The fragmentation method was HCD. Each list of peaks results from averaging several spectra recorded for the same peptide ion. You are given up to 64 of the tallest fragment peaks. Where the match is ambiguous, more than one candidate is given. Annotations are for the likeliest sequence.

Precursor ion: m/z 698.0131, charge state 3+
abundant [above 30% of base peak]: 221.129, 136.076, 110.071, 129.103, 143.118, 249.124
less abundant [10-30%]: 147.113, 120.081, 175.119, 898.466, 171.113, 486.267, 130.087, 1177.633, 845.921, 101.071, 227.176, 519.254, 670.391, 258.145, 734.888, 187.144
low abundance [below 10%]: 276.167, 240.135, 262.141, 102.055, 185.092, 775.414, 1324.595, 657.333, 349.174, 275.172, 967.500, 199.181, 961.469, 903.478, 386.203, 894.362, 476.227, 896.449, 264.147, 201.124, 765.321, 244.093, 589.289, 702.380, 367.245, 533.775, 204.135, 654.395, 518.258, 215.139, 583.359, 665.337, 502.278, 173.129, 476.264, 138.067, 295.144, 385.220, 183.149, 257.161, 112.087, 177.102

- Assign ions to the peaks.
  {"y1": 147.113, "y2": 275.172, "y4": 518.258, "y6": 702.380, "y8": 967.500, "y10": 1177.633, "y13++": 734.888, "b2": 249.124, "y1-H2O": 129.103, "y1-NH3": 130.087, "y2-H2O": 257.161, "y2-NH3": 258.145, "y3-H2O": 385.220, "y3-NH3": 386.203, "a2": 221.129, "internal DQ": 244.093, "internal PIHQ": 476.264, "internal PGHPI": 502.278, "imm Q": 101.071, "imm H": 110.071, "imm F": 120.081, "imm Y": 136.076}

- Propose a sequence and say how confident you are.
    TFYPDPGHPIHQLADQQK | 99%

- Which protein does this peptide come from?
  HTH-type transcriptional regulator YjdC (yjdC, P0ACU7), residues 105 to 122.

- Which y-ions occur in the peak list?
  y1, y2, y4, y6, y8, y10 and y13.